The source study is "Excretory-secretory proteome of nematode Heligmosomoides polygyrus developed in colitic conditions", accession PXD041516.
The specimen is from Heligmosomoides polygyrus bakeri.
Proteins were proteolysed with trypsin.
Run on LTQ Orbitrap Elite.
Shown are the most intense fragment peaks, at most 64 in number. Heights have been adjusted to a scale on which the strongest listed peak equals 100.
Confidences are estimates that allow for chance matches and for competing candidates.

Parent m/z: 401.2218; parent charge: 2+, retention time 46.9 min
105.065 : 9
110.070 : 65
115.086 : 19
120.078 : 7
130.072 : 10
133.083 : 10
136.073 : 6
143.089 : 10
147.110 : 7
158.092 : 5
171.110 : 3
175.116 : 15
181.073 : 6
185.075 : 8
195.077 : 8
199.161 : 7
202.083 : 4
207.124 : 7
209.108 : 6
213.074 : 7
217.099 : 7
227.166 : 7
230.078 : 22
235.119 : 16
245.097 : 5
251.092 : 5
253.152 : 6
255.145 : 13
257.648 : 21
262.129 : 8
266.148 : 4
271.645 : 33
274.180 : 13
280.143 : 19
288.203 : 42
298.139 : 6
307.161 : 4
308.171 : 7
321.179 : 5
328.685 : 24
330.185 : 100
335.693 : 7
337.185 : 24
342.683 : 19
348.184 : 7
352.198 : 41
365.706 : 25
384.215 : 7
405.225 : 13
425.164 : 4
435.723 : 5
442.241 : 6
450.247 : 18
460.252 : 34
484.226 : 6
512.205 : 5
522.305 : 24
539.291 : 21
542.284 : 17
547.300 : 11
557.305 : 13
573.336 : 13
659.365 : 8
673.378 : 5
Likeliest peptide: AAHGLPHV
Probability: 99%
Mods: none
Chemical formula: C36H56N12O9
Error: -0.3 ppm
Share of listed intensity explained: 45%
Backbone bonds with an ion: 6 of 7
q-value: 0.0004
Observed mass: 800.429 Da
Termini: one end was not made by the enzyme
Residues whose order the peaks leave open: G4-L5
Peak identities: 110.07 (immonium H), 115.09 (a(2)), 207.12 (internal-PH-CO), 235.12 (internal-PH), 255.15 (y(2)), 262.13 (b(3)-H2O), 280.14 (b(3)), 308.17 (internal-HGL), 330.19 (y(6)²⁺), 342.68 (b(7)²⁺), 352.20 (y(3)), 365.71 (y(7)²⁺), 405.23 (internal-HGLP), 450.25 (b(5)), 522.31 (y(5)), 547.30 (b(6)), 659.37 (y(6))